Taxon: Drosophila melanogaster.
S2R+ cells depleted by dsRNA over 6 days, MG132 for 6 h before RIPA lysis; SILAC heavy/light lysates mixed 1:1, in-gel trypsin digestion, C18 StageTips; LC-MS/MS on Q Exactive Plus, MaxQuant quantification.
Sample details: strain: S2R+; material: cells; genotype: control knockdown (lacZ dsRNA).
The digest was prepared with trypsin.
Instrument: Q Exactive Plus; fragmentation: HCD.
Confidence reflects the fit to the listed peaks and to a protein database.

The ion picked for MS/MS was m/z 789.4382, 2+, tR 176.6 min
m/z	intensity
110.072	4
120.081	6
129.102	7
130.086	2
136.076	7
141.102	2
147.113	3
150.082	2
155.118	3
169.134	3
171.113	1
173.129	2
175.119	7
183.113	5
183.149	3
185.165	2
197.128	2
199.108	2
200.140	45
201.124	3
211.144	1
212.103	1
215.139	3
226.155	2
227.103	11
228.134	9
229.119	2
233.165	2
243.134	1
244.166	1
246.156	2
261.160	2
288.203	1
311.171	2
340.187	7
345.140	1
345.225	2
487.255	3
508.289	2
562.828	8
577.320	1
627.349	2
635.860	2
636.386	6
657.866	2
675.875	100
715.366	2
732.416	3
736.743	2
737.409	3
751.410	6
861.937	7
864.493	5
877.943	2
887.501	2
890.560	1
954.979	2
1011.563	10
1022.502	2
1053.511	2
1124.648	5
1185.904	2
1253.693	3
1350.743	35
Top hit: NIPELFLDKYVAR, high
PTMs: none | Chemical formula: C74H116N18O20 | Theoretical neutral mass: 1576.8613 Da | Mass error: +0.3 ppm | Share of listed intensity explained: 80% | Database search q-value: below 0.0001
Ion assignments: 120.081 = immonium F, 136.076 = immonium Y, 171.113 = int(VA), 175.119 = y1, 183.149 = int(IP-CO), 199.108 = int(PE-CO), 200.140 = a2, 201.124 = int(LD-CO), 211.144 = int(IP), 215.139 = int(EL-CO), 227.103 = int(PE), 228.134 = b2, 229.119 = int(LD), 233.165 = int(LF-CO), 243.134 = int(EL), 246.156 = y2, 261.160 = int(LF), 340.187 = int(IPE), 345.225 = y3, 487.255 = int(PELF), 508.289 = y4, 562.828 = y9(2+), 627.349 = y10(2+), 636.386 = y5, 675.875 = y11(2+), 715.366 = int(PELFLD), 732.416 = y12(2+), 751.410 = y6, 864.493 = y7, 1011.563 = y8, 1124.648 = y9, 1253.693 = y10, 1350.743 = y11